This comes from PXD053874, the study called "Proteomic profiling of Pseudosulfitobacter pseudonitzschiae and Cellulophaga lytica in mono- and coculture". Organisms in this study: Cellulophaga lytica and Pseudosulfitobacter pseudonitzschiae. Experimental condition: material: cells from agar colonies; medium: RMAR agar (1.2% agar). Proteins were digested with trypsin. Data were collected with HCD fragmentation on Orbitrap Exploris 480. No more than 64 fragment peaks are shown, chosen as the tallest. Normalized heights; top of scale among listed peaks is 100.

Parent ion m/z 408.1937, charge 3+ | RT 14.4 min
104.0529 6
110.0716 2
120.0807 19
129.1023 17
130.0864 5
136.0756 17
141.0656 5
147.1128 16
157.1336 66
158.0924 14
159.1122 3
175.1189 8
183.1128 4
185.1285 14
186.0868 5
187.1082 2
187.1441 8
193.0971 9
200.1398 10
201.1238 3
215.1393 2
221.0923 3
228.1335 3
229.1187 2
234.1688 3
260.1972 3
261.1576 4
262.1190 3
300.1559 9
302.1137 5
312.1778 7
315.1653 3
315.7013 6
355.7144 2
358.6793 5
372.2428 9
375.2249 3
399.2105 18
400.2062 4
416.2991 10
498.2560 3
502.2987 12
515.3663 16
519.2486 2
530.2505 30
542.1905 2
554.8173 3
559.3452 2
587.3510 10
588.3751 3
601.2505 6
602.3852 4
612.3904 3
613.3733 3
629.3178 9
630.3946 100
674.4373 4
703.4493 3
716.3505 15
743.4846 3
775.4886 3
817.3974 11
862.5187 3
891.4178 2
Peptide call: NAGYTSVMSHR
Assignment confidence: 0.99
PTMs: none; Calculated mass: 1221.5561 Da; Error: +2.6 ppm; Matched intensity: 26%; Bond coverage: 8 of 10; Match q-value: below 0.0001; Protein's organism: Cellulophaga lytica; Neutral mass: 1221.559 Da
Fragment annotation: 175.1189 -> y1, 312.1778 -> y2, 399.2105 -> y3, 530.2505 -> y4, 629.3178 -> y5, 315.1653 -> y5++, 716.3505 -> y6, 358.6793 -> y6++, 817.3974 -> y7, 519.2486 -> y9++, 186.0868 -> b2, 158.0924 -> a2, 104.0529 -> imm. M, 110.0716 -> imm. H, 136.0756 -> imm. Y